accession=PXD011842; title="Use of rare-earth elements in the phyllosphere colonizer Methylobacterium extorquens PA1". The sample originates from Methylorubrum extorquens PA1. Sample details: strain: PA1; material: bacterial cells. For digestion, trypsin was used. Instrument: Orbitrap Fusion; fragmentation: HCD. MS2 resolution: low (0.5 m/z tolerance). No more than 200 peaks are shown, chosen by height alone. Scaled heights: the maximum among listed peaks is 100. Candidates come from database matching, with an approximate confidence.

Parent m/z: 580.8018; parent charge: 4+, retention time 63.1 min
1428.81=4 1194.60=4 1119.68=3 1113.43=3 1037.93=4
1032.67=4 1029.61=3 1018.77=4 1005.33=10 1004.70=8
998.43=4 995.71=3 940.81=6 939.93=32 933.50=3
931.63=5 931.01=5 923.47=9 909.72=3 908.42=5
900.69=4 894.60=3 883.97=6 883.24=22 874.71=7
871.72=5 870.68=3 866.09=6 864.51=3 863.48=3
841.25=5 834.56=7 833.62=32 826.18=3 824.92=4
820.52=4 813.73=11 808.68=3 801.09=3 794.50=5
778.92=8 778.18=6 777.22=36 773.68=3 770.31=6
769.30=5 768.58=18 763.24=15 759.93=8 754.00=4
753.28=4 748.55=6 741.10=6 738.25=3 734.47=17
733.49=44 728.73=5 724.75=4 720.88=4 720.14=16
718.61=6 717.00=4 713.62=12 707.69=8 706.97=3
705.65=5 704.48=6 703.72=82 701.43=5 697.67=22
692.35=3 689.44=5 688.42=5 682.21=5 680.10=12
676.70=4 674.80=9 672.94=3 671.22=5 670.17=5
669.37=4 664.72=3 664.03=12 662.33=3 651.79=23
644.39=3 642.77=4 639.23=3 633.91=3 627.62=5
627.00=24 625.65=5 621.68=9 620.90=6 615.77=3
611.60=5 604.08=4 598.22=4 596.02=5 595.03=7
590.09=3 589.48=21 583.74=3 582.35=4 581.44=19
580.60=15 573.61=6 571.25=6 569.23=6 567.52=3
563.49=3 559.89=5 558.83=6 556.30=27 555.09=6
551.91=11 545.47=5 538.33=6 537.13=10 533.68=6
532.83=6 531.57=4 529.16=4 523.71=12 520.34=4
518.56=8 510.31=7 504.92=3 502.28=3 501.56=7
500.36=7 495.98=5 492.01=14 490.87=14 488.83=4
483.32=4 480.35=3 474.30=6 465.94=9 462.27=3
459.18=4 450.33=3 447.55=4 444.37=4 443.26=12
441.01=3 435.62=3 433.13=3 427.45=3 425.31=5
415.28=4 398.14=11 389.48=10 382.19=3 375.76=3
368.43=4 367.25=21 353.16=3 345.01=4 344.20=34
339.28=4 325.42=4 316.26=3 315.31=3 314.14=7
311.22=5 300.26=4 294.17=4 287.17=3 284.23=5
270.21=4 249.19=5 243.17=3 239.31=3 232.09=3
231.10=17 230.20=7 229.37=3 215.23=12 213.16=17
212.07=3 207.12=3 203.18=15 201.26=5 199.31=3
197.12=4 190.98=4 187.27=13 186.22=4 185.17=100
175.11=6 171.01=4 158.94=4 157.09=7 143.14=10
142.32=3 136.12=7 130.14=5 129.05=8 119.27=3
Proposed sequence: VITELVINHTSDQHPWFQR
Match probability: 99%
Formula: C105H158N30O30 | Monoisotopic mass: 2319.1760 Da | Precursor error: +0.9 ppm | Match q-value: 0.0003 | Measured neutral mass: 2319.178 Da | Order not fixed by the main ion series: V1-I2, T3-E4, T10-H14, P15-W16, F17-Q18
Fragment annotation:
ion	m/z
a2	185.17
y17(3+)	703.72
y5	733.49
y12(2+)	777.22
y15(2+)	939.93
y13(2+)	833.62
b5	556.30
y15(3+)	627.00
y10(2+)	651.79
y14(2+)	883.24
y5(2+)	367.25
b7	768.58
y5 iso1	734.47
b2	213.16
y11(2+)	720.14
b4	443.26
b10-H2O(2+)	551.91
y12(3+)	518.56
y1	175.11
b4 iso1	444.37
y3	450.33